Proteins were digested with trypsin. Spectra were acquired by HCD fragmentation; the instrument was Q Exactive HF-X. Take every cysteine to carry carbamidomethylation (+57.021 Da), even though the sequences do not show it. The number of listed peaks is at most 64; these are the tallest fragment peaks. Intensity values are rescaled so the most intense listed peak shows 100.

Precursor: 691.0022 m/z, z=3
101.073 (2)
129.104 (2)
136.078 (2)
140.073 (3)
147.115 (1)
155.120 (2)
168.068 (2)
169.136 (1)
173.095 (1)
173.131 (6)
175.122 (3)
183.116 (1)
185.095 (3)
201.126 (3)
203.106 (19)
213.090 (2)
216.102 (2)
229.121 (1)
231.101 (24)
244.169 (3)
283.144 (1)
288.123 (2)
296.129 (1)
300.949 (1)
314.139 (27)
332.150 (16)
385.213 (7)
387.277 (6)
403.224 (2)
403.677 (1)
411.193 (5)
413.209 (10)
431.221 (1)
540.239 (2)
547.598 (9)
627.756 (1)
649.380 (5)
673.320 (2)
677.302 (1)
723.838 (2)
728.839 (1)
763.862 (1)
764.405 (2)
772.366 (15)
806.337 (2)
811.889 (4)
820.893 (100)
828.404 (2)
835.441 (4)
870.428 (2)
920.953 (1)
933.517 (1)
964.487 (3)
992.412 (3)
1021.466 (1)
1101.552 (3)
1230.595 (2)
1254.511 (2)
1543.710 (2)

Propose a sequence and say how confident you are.
TETVPPTDEHEADFDIVR (secure, 99%)

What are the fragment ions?
  173.131 int(TV-CO)
  175.122 y1
  183.116 int(TV-H2O)
  201.126 int(TV)
  203.106 a2
  213.090 b2-H2O
  229.121 int(DI)
  231.101 b2
  314.139 b3-H2O
  332.150 b3
  387.277 y3
  403.224 a4
  411.193 int(PPTD)
  413.209 b4-H2O
  431.221 b4
  540.239 int(PPTDE)
  649.380 y5
  673.320 y11^2+
  677.302 int(PPTDEH)
  723.838 y12^2+
  764.405 y6
  772.366 y13^2+
  811.889 y14-H2O^2+
  820.893 y14^2+
  835.441 y7
  870.428 y15^2+
  920.953 y16^2+
  964.487 y8
  1101.552 y9
  1230.595 y10

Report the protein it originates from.
Ribosome hibernation promoting factor (raiA, A0A1D2KJE2, Brochothrix thermosphacta), residues 109 to 126.